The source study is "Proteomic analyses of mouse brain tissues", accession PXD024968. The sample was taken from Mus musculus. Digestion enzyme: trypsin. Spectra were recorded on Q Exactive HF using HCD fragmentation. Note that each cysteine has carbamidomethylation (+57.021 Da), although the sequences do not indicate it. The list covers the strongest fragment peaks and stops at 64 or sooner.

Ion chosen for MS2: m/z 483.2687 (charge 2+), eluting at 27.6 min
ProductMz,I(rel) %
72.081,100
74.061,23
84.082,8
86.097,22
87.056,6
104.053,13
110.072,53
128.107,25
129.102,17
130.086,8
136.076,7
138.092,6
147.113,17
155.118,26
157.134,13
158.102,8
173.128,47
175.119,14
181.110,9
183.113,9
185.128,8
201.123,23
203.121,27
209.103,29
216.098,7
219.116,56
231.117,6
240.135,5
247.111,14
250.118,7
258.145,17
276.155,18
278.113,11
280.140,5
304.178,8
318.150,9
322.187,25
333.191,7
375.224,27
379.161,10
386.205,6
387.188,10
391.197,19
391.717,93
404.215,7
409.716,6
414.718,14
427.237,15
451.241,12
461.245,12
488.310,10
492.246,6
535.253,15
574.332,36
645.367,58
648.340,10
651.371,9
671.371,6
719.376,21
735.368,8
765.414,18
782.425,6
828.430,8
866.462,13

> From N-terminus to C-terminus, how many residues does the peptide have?
8 residues in total.

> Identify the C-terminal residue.
Lysine (K).

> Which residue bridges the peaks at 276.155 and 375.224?
The interval measures 99.069 and matches valine (V), residue mass 99.068.

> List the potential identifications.
VTNYIVEK - 0.99

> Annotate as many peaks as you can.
{"72.081": "imm. V", "74.061": "imm. T", "84.082": "imm. K-NH3", "86.097": "imm. L/I", "87.056": "imm. N", "129.102": "y(1)-H2O", "130.086": "y(1)-NH3", "136.076": "imm. Y", "147.113": "y(1)", "173.128": "a(2)", "183.113": "b(2)-H2O", "201.123": "b(2)", "258.145": "y(2)-H2O", "276.155": "y(2)", "375.224": "y(3)", "379.161": "internal TNY", "391.197": "internal NYI", "488.310": "y(4)", "492.246": "internal TNYI", "651.371": "y(5)", "765.414": "y(6)", "866.462": "y(7)"}
Probably co-isolated: M[+15.9949]VALMQEK, charge 2, m/z 483.24; its peaks: b(2) 247.111, b(3) 318.150, y(3) 404.215, y(4) 535.253, y(5) 648.340, y(6) 719.376